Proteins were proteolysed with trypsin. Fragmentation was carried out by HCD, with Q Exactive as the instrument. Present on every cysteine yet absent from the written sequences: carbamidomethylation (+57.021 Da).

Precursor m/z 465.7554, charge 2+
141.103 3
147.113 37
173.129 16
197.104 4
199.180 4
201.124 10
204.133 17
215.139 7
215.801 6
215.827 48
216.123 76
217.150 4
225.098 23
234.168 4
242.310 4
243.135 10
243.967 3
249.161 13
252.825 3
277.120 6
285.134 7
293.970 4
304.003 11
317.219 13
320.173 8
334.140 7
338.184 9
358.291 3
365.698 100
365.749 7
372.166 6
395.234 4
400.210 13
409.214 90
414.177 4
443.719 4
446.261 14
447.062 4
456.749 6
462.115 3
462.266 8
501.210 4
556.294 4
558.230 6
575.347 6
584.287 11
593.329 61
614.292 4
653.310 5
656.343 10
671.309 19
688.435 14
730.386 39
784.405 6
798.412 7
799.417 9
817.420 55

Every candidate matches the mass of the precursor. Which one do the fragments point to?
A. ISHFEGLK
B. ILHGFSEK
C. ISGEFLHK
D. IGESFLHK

ISHFEGLK, candidate A. The matched b and y ions number 13 for A, 4 for B, 7 for C and 4 for D.

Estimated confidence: near certain, 99%
Peak annotations: y1 = 147.113 | a2 = 173.129 | int SH-CO = 197.104 | b2 = 201.124 | int SH = 225.098 | int FE = 277.120 | int HF = 285.134 | y3 = 317.219 | b3-H2O = 320.173 | int FEG = 334.140 | b3 = 338.184 | y6^2+ = 365.698 | int SHF = 372.166 | y7-H2O^2+ = 400.210 | y7^2+ = 409.214 | int HFE = 414.177 | y4 = 446.261 | p-H2O^2+ = 456.749 | int SHFE = 501.210 | y5 = 593.329 | b5 = 614.292 | b6-H2O = 653.310 | b6 = 671.309 | y6 = 730.386 | b7 = 784.405 | y7-H2O = 799.417 | y7 = 817.420